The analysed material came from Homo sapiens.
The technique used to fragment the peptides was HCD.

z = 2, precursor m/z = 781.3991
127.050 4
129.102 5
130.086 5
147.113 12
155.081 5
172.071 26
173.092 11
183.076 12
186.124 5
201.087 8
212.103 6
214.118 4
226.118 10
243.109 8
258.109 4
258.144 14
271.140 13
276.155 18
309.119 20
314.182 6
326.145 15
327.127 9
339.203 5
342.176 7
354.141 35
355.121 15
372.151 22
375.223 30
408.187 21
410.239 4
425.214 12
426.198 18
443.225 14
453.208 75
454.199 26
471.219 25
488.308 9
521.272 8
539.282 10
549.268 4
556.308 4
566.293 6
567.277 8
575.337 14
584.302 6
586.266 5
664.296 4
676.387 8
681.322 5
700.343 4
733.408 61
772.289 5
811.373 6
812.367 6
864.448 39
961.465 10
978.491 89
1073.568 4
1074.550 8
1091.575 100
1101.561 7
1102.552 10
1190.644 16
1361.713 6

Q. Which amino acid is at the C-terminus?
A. That is lysine (K).

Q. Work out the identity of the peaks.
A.
147.113 → y1 +K
276.155 → y2 +E
375.223 → y3 +V
488.308 → y4 +I
575.337 → y5 +S
676.387 → y6 +T
733.408 → y7 +G
864.448 → y8 +M
978.491 → y9 +N
1091.575 → y10 +L
1190.644 → y11 +V
1361.713 → y13 +GN
201.087 → b2 +EA
258.109 → b3 +G
372.151 → b4 +N
471.219 → b5 +V
584.302 → b6 +L
129.102 → y1-18
130.086 → y1-17
258.144 → y2-18
961.465 → y9-17
1073.568 → y10-18
1074.550 → y10-17
183.076 → b2-18
354.141 → b4-18
355.121 → b4-17
453.208 → b5-18
566.293 → b6-18
567.277 → b6-17
681.322 → b7-17
811.373 → b8-18
812.367 → b8-17
173.092 → a2
443.225 → a5
556.308 → a6
172.071 → int GN
186.124 → int NV-28
214.118 → int NV
243.109 → int AGN
271.140 → int GNV
342.176 → int AGNV

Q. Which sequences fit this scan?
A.
#1 EAGNVLNMGTSIVEK (prob. 0.99)

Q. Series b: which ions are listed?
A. b2, b3, b4, b5 and b6.

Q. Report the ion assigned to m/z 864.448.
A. m/z 864.448 corresponds to y8, i.e. the last 8 residues (MGTSIVEK), charge 1+.

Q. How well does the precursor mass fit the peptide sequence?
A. By calculation the m/z is 781.3982, which means an error of +1.2 ppm.